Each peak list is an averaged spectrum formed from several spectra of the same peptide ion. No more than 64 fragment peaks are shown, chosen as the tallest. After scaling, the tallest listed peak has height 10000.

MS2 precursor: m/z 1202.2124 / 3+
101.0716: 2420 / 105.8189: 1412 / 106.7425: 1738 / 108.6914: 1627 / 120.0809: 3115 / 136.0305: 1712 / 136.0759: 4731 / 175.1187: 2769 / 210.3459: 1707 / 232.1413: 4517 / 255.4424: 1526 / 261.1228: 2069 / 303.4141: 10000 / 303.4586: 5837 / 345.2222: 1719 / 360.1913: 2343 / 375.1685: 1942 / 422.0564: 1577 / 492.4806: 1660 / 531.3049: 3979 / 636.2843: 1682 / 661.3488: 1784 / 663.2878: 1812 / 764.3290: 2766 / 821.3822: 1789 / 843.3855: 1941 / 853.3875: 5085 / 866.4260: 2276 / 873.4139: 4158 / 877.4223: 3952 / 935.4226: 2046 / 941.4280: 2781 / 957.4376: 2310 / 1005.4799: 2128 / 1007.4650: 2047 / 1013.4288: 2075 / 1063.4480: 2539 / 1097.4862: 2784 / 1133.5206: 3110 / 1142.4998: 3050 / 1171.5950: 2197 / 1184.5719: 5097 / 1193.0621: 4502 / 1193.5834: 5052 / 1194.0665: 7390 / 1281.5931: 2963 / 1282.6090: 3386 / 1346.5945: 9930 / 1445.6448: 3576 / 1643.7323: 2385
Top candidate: GPTHENQLGAGAFGGYQVN[+0.9840]PYVGFEM[+15.9949]GYDWLGR (confidence 0.99)
Matched intensity: 50%; Bond coverage: 16 of 32; From protein: Outer membrane protein A (ompA, P0A910); Residues: 49-81
Labelled peaks:
101.0716: 2420 "immonium Q" / 105.8189: 1412 "unassigned" / 106.7425: 1738 "unassigned" / 108.6914: 1627 "unassigned" / 120.0809: 3115 "immonium F" / 136.0305: 1712 "unassigned" / 136.0759: 4731 "immonium Y" / 175.1187: 2769 "y1+" / 210.3459: 1707 "unassigned" / 232.1413: 4517 "y2+" / 255.4424: 1526 "unassigned" / 261.1228: 2069 "internal PY" / 303.4141: 10000 "unassigned" / 303.4586: 5837 "unassigned" / 345.2222: 1719 "y3+" / 360.1913: 2343 "internal PYV" / 375.1685: 1942 "b4-H2O+" / 422.0564: 1577 "unassigned" / 492.4806: 1660 "unassigned" / 531.3049: 3979 "y4+" / 636.2843: 1682 "b6+" / 661.3488: 1784 "unassigned" / 663.2878: 1812 "unassigned" / 764.3290: 2766 "b7+" / 821.3822: 1789 "y14-CH4SO++" / 843.3855: 1941 "b17++" / 853.3875: 5085 "y14++" / 866.4260: 2276 "y7+" / 873.4139: 4158 "unassigned" / 877.4223: 3952 "b8+" / 935.4226: 2046 "unassigned" / 941.4280: 2781 "b19-H2O++" / 957.4376: 2310 "unassigned" / 1005.4799: 2128 "b10+" / 1007.4650: 2047 "unassigned" / 1013.4288: 2075 "y8+" / 1063.4480: 2539 "unassigned" / 1097.4862: 2784 "y18-NH3++" / 1133.5206: 3110 "b12+" / 1142.4998: 3050 "y9+" / 1171.5950: 2197 "unassigned" / 1184.5719: 5097 "unassigned" / 1193.0621: 4502 "unassigned" / 1193.5834: 5052 "unassigned" / 1194.0665: 7390 "unassigned" / 1281.5931: 2963 "unassigned" / 1282.6090: 3386 "unassigned" / 1346.5945: 9930 "y11+" / 1445.6448: 3576 "y12+" / 1643.7323: 2385 "unassigned"

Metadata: Source organism: Escherichia coli. The technique used to fragment the peptides was HCD.